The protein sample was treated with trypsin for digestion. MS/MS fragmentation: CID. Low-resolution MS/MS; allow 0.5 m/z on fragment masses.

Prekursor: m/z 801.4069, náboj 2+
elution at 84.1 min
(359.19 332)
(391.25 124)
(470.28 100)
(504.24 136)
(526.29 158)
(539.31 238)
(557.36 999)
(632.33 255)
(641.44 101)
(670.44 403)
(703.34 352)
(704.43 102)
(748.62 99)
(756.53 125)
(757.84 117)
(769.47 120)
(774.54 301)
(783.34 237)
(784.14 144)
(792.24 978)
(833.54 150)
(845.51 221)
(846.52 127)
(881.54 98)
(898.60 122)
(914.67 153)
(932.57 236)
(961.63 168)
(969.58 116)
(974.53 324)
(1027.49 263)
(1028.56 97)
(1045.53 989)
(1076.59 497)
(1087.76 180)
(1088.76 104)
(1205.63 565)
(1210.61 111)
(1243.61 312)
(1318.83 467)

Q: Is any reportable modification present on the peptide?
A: No reportable modification.

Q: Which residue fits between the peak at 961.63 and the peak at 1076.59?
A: The residue mass of aspartate (D) is 115.03, which matches the gap of 114.96.

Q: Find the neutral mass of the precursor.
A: 1600.799 Da = 2 × (m/z − 1.00728).

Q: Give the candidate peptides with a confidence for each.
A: SPVLEDQYLPTPDK
Confidence: near certain, 99%

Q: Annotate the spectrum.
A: [(359.19, "y3"), (557.36, "y5"), (670.44, "y6"), (833.54, "y7"), (961.63, "y8"), (1076.59, "y9"), (1205.63, "y10"), (1318.83, "y11"), (757.84, "y13^2"), (526.29, "b5"), (641.44, "b6"), (769.47, "b7"), (932.57, "b8"), (1045.53, "b9"), (1243.61, "b11"), (1027.49, "b9-H2O"), (792.24, "parent-H2O^2")]

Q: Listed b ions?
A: b5, b6, b7, b8, b9 and b11.